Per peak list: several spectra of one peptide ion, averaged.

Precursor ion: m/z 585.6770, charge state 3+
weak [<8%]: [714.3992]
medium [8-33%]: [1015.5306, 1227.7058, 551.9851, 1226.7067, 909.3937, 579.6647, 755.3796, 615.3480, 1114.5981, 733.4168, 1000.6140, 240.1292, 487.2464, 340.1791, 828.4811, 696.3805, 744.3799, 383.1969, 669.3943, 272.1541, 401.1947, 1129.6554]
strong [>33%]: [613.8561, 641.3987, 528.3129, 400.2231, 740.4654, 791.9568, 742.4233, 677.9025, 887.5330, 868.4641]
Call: TAVEKPELFVLKPQR (confidence 99%)
Mods: none | Elemental formula: C81H135N21O22 | Share of listed intensity explained: 89% | Stretches of unproven order: P13-R15
Explained peaks: 272.1541 b(3) | 340.1791 int. PEL | 400.2231 y(3) | 401.1947 b(4) | 487.2464 int. PELF | 528.3129 y(4) | 551.9851 y(14)^3+ | 579.6647 prec-18^3+ | 613.8561 y(10)^2+ | 641.3987 y(5) | 677.9025 y(11)^2+ | 733.4168 y(12)-18^2+ | 740.4654 y(6) | 742.4233 y(12)^2+ | 755.3796 b(7) | 791.9568 y(13)^2+ | 868.4641 b(8) | 887.5330 y(7) | 1000.6140 y(8) | 1015.5306 b(9) | 1114.5981 b(10) | 1129.6554 y(9) | 1226.7067 y(10) | 1227.7058 y(10) isotope

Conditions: Derived from Zea mays. The fragmentation method was CID.